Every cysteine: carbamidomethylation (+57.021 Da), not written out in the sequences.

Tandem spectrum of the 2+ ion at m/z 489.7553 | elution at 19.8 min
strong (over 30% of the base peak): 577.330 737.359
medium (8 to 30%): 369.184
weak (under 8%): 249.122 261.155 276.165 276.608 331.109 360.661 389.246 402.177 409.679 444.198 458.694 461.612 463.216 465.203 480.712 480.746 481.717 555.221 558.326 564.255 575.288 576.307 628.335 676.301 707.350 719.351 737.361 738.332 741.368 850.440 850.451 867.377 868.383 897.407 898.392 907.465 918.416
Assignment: AGICSTITR (high)
Mass error: -0.4 ppm
Matched intensity: 31%
Measured neutral mass: 977.496 Da
Order taken from the database: S5-T6, T8-R9
Marked peaks:
| m/z | ion |
|---|---|
| 276.165 | y2 |
| 369.184 | y6 2+ |
| 389.246 | y3 |
| 402.177 | b4 |
| 480.746 | parent-H2O 2+ |
| 577.330 | y5 |
| 719.351 | y6-H2O |
| 737.361 | y6 |
| 850.440 | y7 |
| 907.465 | y8 |

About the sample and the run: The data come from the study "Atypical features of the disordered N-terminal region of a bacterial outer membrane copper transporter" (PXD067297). The sample comes from Caulobacter vibrioides NA1000. Recorded for this sample: strain: NA1000; medium: PYE. The protein sample was treated with trypsin for digestion. Instrument for these spectra: timsTOF Pro.